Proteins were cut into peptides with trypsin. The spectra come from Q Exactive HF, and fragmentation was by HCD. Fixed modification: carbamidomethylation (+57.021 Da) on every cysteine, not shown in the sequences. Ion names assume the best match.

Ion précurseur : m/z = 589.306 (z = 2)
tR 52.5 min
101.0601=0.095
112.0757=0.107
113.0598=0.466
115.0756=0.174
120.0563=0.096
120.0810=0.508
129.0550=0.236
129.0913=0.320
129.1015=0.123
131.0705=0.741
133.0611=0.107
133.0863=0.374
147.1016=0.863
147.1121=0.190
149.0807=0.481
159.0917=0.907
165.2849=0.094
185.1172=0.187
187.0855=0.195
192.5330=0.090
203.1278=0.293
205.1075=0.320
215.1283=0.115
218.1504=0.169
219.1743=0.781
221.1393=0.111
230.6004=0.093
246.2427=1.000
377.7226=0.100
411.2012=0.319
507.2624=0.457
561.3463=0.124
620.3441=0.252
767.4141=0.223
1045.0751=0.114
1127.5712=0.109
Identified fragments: 120.08 immonium F, 129.10 y1-H2O, 147.11 y1, 159.09 immonium W, 218.15 y2, 411.20 b3, 507.26 y5, 620.34 y6, 767.41 y7
Call: (-17.03)-QLWFISAMAK (prob. 0.99)
Molecular formula: C57H84N12O13S; Explained intensity: 29%; Backbone bonds with an ion: 5 of 9